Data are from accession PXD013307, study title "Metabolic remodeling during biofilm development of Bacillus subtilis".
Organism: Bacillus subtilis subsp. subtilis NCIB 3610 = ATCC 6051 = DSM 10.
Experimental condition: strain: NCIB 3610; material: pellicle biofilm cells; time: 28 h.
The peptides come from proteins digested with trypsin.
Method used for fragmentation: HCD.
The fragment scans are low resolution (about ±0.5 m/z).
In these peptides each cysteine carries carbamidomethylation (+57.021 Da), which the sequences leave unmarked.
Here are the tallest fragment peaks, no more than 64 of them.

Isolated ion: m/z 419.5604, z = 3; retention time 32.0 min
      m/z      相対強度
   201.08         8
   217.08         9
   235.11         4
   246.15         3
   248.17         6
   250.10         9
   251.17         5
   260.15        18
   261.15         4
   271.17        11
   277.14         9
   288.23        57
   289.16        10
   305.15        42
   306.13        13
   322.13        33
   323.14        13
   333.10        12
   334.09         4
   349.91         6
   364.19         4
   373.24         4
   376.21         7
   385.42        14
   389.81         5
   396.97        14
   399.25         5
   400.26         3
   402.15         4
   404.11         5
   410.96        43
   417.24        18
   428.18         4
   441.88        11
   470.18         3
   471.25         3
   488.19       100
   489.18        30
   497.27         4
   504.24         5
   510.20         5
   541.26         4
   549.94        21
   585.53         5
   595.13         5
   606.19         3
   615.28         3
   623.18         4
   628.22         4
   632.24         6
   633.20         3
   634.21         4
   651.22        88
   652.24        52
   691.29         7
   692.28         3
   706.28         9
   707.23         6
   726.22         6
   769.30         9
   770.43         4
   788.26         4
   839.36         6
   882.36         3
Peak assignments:
ion	m/z
y2	260.15
y3	373.24
y4	504.24
y5	632.24
y6	769.30
y6 2+	385.42
y7	882.36
y7 2+	441.88
y9 2+	549.94
y10 2+	585.53
b3	246.15
b5	488.19
b5 13C	489.18
y5 13C	633.20
y6 13C	770.43
Likeliest peptide: SASELHQMLLK 99%
Share of listed intensity explained: 29%
From protein: Uncharacterized protein YqjN (yqjN, P54551)
Species: Bacillus subtilis
Measured neutral mass: 1255.659 Da
Residues the ladder does not order: L10-K11